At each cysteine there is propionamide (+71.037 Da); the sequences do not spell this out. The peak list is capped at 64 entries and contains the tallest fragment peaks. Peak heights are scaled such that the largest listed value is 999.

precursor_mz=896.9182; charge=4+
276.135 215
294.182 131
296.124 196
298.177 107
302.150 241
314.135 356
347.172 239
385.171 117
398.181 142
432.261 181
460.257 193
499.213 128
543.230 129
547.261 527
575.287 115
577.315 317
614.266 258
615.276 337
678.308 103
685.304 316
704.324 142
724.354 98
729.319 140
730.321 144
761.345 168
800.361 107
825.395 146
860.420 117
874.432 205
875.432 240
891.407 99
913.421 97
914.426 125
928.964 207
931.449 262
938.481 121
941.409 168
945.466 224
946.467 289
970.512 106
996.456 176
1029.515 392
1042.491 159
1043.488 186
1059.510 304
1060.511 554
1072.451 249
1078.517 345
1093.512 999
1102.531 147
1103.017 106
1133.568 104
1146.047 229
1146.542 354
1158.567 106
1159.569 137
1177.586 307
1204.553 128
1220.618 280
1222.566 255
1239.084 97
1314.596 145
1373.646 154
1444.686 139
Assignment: IGYNPDTVAFVPISGWNGDDMLEPSANM[Oxidation]PWFK
How sure: high, 90%
Elemental formula: C164H234N38O49S2 | Error: +0.2 ppm | Share of listed intensity explained: 43% | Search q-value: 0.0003 | Protein match: Elongation factor 1-alpha (A0AAA9SJW2) | Protein's organism: Bos taurus | Residues the ladder does not order: I1-T7, P12-L22, S25-N27, P29-W30, F31-K32
Ion assignments:
294.182  y2
296.124  int. PDT-H2O
298.177  int. PIS
314.135  int. PDT
385.171  int. EPSA
547.261  y9 2+
577.315  y4
724.354  y5
761.345  b7
860.420  b8
914.426  b9-NH3
931.449  b9
996.456  y8
1029.515  y9-CH4SO
1060.511  b10-H2O
1078.517  b10
1093.512  y9
1159.569  b11-H2O
1177.586  b11
1204.553  y21 2+
1222.566  y10

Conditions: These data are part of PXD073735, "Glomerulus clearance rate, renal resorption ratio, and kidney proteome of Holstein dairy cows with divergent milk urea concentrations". Source organism: Bos taurus. Conditions of this sample: strain: German Holstein; material: kidney cortex and medulla; medium: total mixed ration, 15% crude protein. The digesting enzyme was trypsin. Analysis was carried out on Q Exactive HF.